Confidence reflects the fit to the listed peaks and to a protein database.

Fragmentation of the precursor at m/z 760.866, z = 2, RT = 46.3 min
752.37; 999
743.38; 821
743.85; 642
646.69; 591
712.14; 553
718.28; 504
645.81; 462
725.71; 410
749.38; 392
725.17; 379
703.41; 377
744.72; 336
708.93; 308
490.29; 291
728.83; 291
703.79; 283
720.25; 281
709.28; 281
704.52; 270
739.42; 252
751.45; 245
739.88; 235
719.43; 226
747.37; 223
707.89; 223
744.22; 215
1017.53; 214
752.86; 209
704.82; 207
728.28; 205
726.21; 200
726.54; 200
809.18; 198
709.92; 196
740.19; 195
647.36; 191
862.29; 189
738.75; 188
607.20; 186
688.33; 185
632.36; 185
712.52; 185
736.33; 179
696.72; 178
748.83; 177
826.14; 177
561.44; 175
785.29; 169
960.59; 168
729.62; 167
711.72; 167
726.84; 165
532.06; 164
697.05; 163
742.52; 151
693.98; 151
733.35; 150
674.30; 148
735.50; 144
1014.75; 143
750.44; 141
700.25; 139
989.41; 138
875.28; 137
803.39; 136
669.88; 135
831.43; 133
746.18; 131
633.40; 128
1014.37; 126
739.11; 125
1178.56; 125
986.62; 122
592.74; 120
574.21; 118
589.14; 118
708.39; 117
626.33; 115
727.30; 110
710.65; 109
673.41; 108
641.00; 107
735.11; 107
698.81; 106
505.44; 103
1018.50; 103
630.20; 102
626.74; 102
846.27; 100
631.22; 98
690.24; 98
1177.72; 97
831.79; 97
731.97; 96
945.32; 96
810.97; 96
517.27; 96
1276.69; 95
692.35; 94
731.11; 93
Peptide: TELC(cam)GELSVNDVGK (confident, 99%)
Chemical formula: C62H105N17O25S
Calculated mass: 1519.7188 Da
Matched intensity: 11%
Peak assignments: {"645.81": "y12^2", "690.24": "b6", "718.28": "y7", "719.43": "y7 M+1", "803.39": "b7", "831.43": "y8", "960.59": "y9", "989.41": "b9", "1017.53": "y10", "1018.50": "y10 M+1", "1177.72": "y11"}

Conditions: The sample was prepared from Arabidopsis thaliana. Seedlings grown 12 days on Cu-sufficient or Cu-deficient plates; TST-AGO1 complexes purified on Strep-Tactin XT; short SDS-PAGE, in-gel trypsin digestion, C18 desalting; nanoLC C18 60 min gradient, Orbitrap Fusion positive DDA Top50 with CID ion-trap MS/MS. The sample: strain: Col-0; material: seedlings; time: 12 days growth; extract: Strep-Tactin affinity purification of TST-AGO1 complexes. The proteins were cleaved with trypsin. For these measurements the instrument was Orbitrap Fusion and fragmentation was done by CID. MS2 resolution: low (0.5 m/z tolerance).